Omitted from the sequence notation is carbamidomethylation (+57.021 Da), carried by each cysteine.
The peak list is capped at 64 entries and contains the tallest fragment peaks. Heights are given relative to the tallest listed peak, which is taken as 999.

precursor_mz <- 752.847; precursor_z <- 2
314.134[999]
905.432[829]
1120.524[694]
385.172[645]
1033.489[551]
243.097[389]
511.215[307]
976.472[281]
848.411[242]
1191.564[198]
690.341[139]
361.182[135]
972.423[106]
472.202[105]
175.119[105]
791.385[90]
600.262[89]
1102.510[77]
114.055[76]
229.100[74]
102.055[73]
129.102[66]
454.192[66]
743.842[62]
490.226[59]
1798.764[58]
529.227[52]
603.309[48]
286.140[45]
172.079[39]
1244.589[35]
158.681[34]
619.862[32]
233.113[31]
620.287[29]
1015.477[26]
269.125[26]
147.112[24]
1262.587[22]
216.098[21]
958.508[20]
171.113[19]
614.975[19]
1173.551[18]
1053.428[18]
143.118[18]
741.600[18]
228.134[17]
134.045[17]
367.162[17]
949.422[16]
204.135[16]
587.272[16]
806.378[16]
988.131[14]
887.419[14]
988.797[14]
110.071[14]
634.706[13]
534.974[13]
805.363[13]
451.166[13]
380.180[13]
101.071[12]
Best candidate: [Acetyl]-AEAASGAGGTSLEGER
Chance of being right: 99%
Modifications: acetylation on the N-terminus
Calculated monoisotopic mass: 1503.6801 Da
Matched intensity: 89%
Bonds covered: 14 of 15
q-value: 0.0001
Source protein: Anoctamin-8 (ANO8, Q9HCE9)
Protein's organism: Homo sapiens
Explained peaks:
102.055  E immonium
114.055  b1
175.119  y1
216.098  int ASG
243.097  b2
286.140  a3
314.134  b3
361.182  y3
367.162  b4-H2O
385.172  b4
454.192  b5-H2O
472.202  b5
490.226  y4
511.215  b6-H2O
529.227  b6
587.272  y13-H2O++
600.262  b7
603.309  y5
690.341  y6
743.842  precursor-H2O++
791.385  y7
848.411  y8
887.419  y9-H2O
905.432  y9
976.472  y10
1015.477  b12
1033.489  y11
1102.510  y12-H2O
1120.524  y12
1173.551  y13-H2O
1191.564  y13
1244.589  y14-H2O
1262.587  y14

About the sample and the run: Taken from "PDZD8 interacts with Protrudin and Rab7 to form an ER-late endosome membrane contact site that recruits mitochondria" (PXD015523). The analysed material came from Homo sapiens. Conditions of this sample: strain: HCT116; material: cells; treatment: DSP crosslinking; extract: immunoprecipitation, on-bead tryptic digest. Digestion protease: trypsin. The data come from Q Exactive Plus. Processing: isotope clusters collapsed and converted to charge 1; other peaks left as measured.